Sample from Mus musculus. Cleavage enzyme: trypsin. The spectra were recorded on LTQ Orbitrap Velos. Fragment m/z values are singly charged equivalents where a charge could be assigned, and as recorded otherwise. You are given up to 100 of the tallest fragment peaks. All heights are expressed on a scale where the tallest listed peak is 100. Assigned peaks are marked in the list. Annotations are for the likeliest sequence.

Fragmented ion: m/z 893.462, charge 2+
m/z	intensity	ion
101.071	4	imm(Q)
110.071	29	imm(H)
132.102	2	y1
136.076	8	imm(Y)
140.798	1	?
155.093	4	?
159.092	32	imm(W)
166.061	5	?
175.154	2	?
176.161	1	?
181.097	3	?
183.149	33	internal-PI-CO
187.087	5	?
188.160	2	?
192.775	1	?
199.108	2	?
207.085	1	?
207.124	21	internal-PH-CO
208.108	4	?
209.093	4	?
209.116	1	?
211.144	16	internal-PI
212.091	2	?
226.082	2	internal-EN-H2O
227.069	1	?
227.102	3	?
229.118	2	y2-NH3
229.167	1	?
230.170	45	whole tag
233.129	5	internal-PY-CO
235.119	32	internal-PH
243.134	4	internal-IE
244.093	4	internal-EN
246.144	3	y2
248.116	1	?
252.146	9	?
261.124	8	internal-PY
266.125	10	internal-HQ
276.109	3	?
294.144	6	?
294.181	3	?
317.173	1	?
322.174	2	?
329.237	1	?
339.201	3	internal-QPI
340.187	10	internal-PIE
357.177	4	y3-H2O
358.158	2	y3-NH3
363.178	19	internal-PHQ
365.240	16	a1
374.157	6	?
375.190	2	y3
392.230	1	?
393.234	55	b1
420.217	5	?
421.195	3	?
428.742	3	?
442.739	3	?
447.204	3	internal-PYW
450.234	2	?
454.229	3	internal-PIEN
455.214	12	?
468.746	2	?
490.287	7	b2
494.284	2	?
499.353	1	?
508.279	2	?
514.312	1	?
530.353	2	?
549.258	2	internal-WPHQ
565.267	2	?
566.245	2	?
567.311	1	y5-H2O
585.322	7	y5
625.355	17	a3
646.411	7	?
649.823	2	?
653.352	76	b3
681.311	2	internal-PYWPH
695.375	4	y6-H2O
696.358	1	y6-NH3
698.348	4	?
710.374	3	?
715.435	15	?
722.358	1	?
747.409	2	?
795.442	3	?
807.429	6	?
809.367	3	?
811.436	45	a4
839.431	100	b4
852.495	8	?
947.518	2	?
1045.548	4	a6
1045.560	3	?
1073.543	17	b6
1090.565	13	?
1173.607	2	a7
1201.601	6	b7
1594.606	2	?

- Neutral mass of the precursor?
  1784.909 Da, which is the difference m/z − 1.00728 multiplied by 2.

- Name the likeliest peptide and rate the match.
  [TMT6plex]-YPYWPHQPIENL
Estimated probability: 99%

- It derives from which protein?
  ATP synthase peripheral stalk subunit d, mitochondrial (Atp5pd, Q9DCX2), residues 150 to 161.

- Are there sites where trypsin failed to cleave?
  Zero missed sites.

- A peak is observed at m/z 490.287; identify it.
  Ion: b2. m/z: 490.287. Corresponds to the first 2 residues (YP), charge 1+.